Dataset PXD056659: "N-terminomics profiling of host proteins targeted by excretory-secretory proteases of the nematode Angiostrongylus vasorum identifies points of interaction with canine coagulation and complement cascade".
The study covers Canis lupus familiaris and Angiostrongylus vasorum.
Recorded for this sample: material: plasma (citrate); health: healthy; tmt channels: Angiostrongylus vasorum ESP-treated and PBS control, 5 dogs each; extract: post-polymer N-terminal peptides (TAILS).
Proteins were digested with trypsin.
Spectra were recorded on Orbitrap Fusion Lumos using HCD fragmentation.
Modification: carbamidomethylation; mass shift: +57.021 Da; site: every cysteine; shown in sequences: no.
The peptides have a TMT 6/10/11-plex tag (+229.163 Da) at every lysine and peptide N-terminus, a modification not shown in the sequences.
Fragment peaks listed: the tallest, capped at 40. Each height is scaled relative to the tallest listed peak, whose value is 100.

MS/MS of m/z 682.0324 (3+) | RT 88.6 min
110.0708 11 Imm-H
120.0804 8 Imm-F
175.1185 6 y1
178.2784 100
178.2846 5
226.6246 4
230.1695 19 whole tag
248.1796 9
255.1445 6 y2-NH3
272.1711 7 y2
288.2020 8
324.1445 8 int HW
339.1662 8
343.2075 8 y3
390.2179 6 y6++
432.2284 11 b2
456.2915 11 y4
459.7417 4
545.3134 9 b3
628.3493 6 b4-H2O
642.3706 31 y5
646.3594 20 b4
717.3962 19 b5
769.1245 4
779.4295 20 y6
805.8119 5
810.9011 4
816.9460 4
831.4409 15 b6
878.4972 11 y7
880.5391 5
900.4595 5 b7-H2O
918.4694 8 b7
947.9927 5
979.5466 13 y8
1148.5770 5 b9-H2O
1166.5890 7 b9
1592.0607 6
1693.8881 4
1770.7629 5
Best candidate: SDITANSFTVHWIAPR, very strong
Modifications: only the fixed ones
Bond coverage: 14 of 15
Observed mass: 2043.075 Da
Residues whose order the peaks leave open: S1-D2